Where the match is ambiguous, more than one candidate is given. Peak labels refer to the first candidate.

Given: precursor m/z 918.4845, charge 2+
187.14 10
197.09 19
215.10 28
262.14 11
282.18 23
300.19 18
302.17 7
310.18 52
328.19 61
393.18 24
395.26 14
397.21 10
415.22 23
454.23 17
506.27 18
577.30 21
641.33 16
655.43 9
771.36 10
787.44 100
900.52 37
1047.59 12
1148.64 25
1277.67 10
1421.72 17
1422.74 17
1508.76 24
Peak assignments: 262.14 = y2, 393.18 = y3, 506.27 = y4, 577.30 = y5, 787.44 = y7, 900.52 = y8, 1047.59 = y9, 1148.64 = y10, 1277.67 = y11, 1421.72 = y13, 1508.76 = y14, 215.10 = b2, 328.19 = b3, 415.22 = b4, 197.09 = b2-H2O, 310.18 = b3-H2O, 397.21 = b4-H2O, 454.23 = b5-H2O, 771.36 = b8-H2O, 300.19 = a3, 282.18 = internal-PLA, 302.17 = internal-TIS, 395.26 = internal-LPLA, 641.33 = internal-PLALMD
Proposed peptide: [Acetyl]-ATISGSETFLPLALMDK 99%
PTMs: acetylation on the N-terminus; Elemental formula: C82H134N18O27S; Monoisotopic mass: 1834.9387 Da; Precursor mass error: +8.6 ppm; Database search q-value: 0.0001; Observed mass: 1834.954 Da

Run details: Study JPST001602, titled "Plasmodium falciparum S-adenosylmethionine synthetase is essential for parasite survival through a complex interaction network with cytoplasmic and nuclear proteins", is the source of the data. Conditions of this sample: organism: Plasmodium falciparum; strain: NF54; extract: streptavidin pull-down of biotinylated proteins; method: nanoLC-MS/MS Orbitrap Exploris 480 DDA positive mode. The protease used was trypsin. Frag. method: HCD.